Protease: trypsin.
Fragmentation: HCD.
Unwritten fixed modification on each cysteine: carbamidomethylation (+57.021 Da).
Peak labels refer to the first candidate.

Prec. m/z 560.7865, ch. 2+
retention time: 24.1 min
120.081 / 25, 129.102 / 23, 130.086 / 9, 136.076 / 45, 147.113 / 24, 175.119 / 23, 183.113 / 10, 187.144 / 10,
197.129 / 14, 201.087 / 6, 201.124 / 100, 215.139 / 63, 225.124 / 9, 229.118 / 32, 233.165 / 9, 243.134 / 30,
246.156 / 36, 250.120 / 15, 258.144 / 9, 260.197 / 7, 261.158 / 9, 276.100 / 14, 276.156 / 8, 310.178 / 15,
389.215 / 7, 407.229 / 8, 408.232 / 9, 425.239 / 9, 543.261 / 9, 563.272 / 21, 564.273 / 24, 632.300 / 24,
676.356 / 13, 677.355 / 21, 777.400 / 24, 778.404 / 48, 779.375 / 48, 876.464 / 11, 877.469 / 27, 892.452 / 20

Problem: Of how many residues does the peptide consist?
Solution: A total of 9 residues.

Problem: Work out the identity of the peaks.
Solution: {"y(1) +K": 147.113, "y(3) +NQ": 389.215, "y(5) +NE": 632.300, "y(6) +F": 779.375, "y(7) +I": 892.452, "b(2) +DI": 229.118, "y(1)-H2O": 129.102, "y(1)-NH3": 130.086, "y(2)-NH3": 258.144, "a(2)": 201.124, "immonium F": 120.081}

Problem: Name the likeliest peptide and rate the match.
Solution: {"DIIFNENQK": "99%"}
Probable co-eluting peptide: ELVTLSAEEK, charge 2, m/z 559.80; its peaks: b(2) 243.134, y(2) 276.156, y(5) 563.272, y(6) 676.356, y(7) 777.400, y(8) 876.464